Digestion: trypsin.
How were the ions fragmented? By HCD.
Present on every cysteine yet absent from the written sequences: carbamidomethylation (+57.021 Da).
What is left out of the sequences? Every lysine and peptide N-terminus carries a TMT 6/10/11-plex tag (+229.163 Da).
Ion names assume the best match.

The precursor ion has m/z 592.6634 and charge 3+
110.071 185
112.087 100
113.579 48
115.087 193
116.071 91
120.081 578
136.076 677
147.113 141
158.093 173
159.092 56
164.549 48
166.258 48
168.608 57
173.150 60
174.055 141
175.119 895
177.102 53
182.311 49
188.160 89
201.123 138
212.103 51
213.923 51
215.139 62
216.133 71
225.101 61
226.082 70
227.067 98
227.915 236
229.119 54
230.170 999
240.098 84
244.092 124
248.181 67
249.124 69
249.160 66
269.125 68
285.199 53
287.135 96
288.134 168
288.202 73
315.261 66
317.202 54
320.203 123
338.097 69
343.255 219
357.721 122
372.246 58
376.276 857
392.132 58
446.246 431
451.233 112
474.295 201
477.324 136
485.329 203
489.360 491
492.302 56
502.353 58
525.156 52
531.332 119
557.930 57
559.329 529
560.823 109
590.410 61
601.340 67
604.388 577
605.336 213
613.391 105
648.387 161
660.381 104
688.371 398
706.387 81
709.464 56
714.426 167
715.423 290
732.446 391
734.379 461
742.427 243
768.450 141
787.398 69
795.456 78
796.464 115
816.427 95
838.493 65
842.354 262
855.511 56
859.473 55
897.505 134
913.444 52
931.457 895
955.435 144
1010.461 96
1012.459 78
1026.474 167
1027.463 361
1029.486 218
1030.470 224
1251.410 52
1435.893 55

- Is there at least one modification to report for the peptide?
  None to report.

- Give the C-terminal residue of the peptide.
  Lysine, i.e. K.

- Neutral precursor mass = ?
  The value is 1774.968 Da, the product of (m/z − 1.00728) and 3.

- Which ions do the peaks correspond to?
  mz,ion
376.276,y1
489.360,y2
604.388,y3
732.446,y4
317.202,b1
446.246,b2
559.329,b3
688.371,b4
816.427,b5
931.457,b6
715.423,y4-NH3
357.721,y4-H2O^2
913.444,b6-H2O
531.332,a3
660.381,a4
230.170,whole tag

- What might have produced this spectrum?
  SEIEQDIQDLK (99%)